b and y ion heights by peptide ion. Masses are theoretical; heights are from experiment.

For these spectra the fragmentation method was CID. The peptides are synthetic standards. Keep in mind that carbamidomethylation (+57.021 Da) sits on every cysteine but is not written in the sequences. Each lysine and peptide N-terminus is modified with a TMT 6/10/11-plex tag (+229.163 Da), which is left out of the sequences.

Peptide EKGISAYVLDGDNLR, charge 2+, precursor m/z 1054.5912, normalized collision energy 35
359.21 2 <b1>;
402.25 28 <y3>;
574.29 82 <y5>;
604.36 6 <b7++>;
653.89 7 <b8++>;
689.32 6 <y6>;
710.43 3 <b9++>;
716.47 8 <b2>;
767.95 16 <b10++>;
773.49 9 <b3>;
796.46 1 <b11++>;
802.41 6 <y7>;
853.97 8 <b12++>;
875.49 28 <y14++>;
886.58 13 <b4>;
901.47 6 <y8>;
910.99 10 <b13++>;
967.54 8 <b14++>;
973.61 7 <b5>;
1044.65 3 <b6>;
1064.54 4 <y9>;
1135.57 6 <y10>;
1207.71 15 <b7>;
1222.61 13 <y11>;
1306.78 16 <b8>;
1335.69 3 <y12>;
1392.71 11 <y13>;
1419.86 9 <b9>;
1534.89 100 <b10>;
1591.91 2 <b11>;
1706.94 23 <b12>;
1749.97 3 <y14>;
1820.98 2 <b13>;
1934.06 5 <b14>

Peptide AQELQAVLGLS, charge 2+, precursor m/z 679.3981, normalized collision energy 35
389.24 29 <y4>;
488.31 14 <y5>;
558.31 29 <b3>;
559.34 14 <y6>;
799.45 14 <b5>;
870.49 29 <b6>;
969.56 100 <b7>;
1082.64 43 <b8>;
1139.66 14 <b9>

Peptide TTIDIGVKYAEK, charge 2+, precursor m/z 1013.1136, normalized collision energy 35
331.22 5 <b1>;
376.28 15 <y1>;
432.27 9 <b2>;
505.32 7 <y2>;
545.35 8 <b3>;
576.36 10 <y3>;
598.38 3 <y6++>;
626.89 6 <y7++>;
643.91 5 <b8++>;
660.38 100 <b4>;
683.43 97 <y8++>;
725.44 5 <b9++>;
739.42 20 <y4>;
740.94 10 <y9++>;
760.96 6 <b10++>;
773.46 20 <b5>;
797.48 4 <y10++>;
825.48 19 <b11++>;
830.48 12 <b6>;
848.01 15 <y11++>;
929.55 14 <b7>;
1096.68 26 <y5>;
1195.75 7 <y6>;
1252.77 47 <y7>;
1286.81 16 <b8>;
1365.85 68 <y8>;
1449.87 9 <b9>;
1480.88 22 <y9>;
1520.91 9 <b10>;
1593.96 6 <y10>;
1649.95 17 <b11>;
1695.01 7 <y11>

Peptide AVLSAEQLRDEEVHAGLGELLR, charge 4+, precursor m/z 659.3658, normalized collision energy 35
400.28 1 <b2>;
401.29 4 <y3>;
483.28 16 <y9++>;
513.36 2 <b3>;
530.33 2 <y4>;
532.81 26 <y10++>;
587.35 19 <y5>;
597.34 3 <y11++>;
599.36 2 <b9++>;
600.39 2 <b4>;
602.99 56 <b14+++>;
612.33 5 <y16+++>;
626.67 33 <b15+++>;
645.68 28 <b16+++>;
671.43 1 <b5>;
683.37 10 <b17+++>;
700.44 7 <y6>;
702.38 5 <b18+++>;
719.37 1 <y13++>;
721.40 9 <b11++>;
745.73 11 <y20+++>;
757.46 44 <y7>;
778.75 2 <y21+++>;
783.09 10 <b20+++>;
785.92 87 <b12++>;
800.47 4 <b6>;
820.78 6 <b21+++>;
828.49 45 <y8>;
835.45 100 <b13++>;
903.98 5 <b14++>;
965.55 2 <y9>

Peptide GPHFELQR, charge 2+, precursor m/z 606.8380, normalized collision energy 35
175.12 11 <y1>;
273.16 2 <y4++>;
287.19 24 <b1>;
303.18 6 <y2>;
334.69 12 <b4++>;
384.24 3 <b2>;
399.21 78 <b5++>;
415.22 4 <y6++>;
416.26 75 <y3>;
455.75 42 <b6++>;
463.75 7 <y7++>;
519.78 43 <b7++>;
521.30 42 <b3>;
545.30 14 <y4>;
668.37 28 <b4>;
692.37 27 <y5>;
797.41 100 <b5>;
829.43 7 <y6>;
910.50 39 <b6>;
926.48 42 <y7>;
1038.56 57 <b7>

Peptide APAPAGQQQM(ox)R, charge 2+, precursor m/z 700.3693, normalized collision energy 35
301.21 70 <b1>;
398.26 4 <b2>;
450.21 2 <y3>;
466.22 16 <y8++>;
469.30 33 <b3>;
501.74 1 <y9++>;
550.27 15 <y10++>;
566.35 3 <b4>;
578.27 2 <y4>;
637.39 7 <b5>;
763.35 4 <y6>;
822.47 7 <b7>;
834.39 3 <y7>;
931.44 23 <y8>;
950.53 9 <b8>;
1002.48 4 <y9>;
1078.58 6 <b9>;
1099.53 100 <y10>;
1225.62 4 <b10>

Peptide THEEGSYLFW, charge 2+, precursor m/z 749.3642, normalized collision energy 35
352.17 13 <y2>;
392.20 2 <b5++>;
435.71 5 <b6++>;
465.25 1 <y3>;
468.28 2 <b2>;
517.24 42 <b7++>;
573.79 100 <b8++>;
597.32 4 <b3>;
628.31 2 <y4>;
647.32 48 <b9++>;
715.34 1 <y5>;
726.36 15 <b4>;
783.38 2 <b5>;
870.42 4 <b6>;
1033.48 9 <b7>;
1146.56 28 <b8>;
1293.63 3 <b9>

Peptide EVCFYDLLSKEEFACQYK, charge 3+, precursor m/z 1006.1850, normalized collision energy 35
359.21 11 <b1>;
376.28 20 <y1>;
458.28 6 <b2>;
523.27 4 <y6++>;
539.34 12 <y2>;
587.79 2 <y7++>;
618.31 8 <b3>;
652.31 1 <y8++>;
667.40 6 <y3>;
765.38 8 <b4>;
827.43 20 <y4>;
830.94 13 <y9++>;
857.47 20 <b10++>;
874.46 33 <y10++>;
898.47 18 <y5>;
921.99 23 <b11++>;
928.44 16 <b5>;
931.00 20 <y11++>;
986.51 43 <b12++>;
987.54 100 <y12++>;
1043.47 45 <b6>;
1045.06 21 <y13++>;
1045.53 27 <y6>;
1060.04 12 <b13++>;
1095.56 27 <b14++>;
1126.59 12 <y14++>;
1156.55 13 <b7>;
1174.58 13 <y7>;
1175.58 14 <b15++>;
1200.12 12 <y15++>;
1239.61 17 <b16++>;
1269.64 8 <b8>;
1280.14 10 <y16++>;
1303.62 11 <y8>;
1321.14 25 <b17++>;
1329.67 29 <y17++>;
1356.67 4 <b9>;
1660.88 1 <y9>;
1747.91 3 <y10>;
1972.01 1 <b12>;
1974.08 2 <y12>

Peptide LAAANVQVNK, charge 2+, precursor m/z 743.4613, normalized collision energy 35
343.25 75 <b1>;
376.28 40 <y1>;
414.29 91 <b2>;
485.33 97 <b3>;
490.32 84 <y2>;
556.37 69 <b4>;
572.34 3 <y9++>;
589.39 63 <y3>;
670.41 100 <b5>;
717.45 95 <y4>;
769.48 76 <b6>;
816.51 50 <y5>;
897.54 69 <b7>;
930.56 79 <y6>;
996.60 50 <b8>;
1001.59 83 <y7>;
1072.63 72 <y8>;
1110.65 24 <b9>;
1143.67 95 <y9>

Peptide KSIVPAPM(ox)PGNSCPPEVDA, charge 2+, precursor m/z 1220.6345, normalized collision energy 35
530.25 2 <y5>;
587.43 16 <b1>;
627.30 52 <y6>;
674.46 8 <b2>;
698.43 3 <b9++>;
726.94 3 <b10++>;
787.33 33 <y7>;
827.47 7 <b12++>;
874.36 5 <y8>;
886.61 100 <b4>;
907.49 13 <b13++>;
956.02 7 <b14++>;
983.67 7 <b5>;
988.40 5 <y9>;
1004.54 5 <b15++>;
1045.43 3 <y10>;
1054.70 66 <b6>;
1069.06 16 <b16++>;
1118.60 28 <b17++>;
1142.48 46 <y11>;
1151.76 5 <b7>;
1176.11 79 <b18++>;
1289.51 2 <y12>;
1298.79 36 <b8>;
1386.57 23 <y13>;
1452.86 5 <b10>;
1457.60 3 <y14>;
1554.66 28 <y15>;
1566.91 8 <b11>;
1653.72 10 <y16>;
1813.97 25 <b13>;
1853.84 3 <y18>

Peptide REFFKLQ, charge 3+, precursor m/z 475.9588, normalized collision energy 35
147.08 21 <y1>;
193.64 17 <b1++>;
258.16 34 <b2++>;
260.16 31 <y2>;
309.21 7 <y3++>;
331.69 14 <b3++>;
382.75 7 <y4++>;
386.27 24 <b1>;
405.23 24 <b4++>;
456.28 10 <y5++>;
515.31 3 <b2>;
520.80 3 <y6++>;
583.86 100 <b5++>;
617.42 65 <y3>;
640.40 97 <b6++>;
662.38 3 <b3>;
764.49 17 <y4>;
809.45 7 <b4>;
911.56 17 <y5>;
1040.60 3 <y6>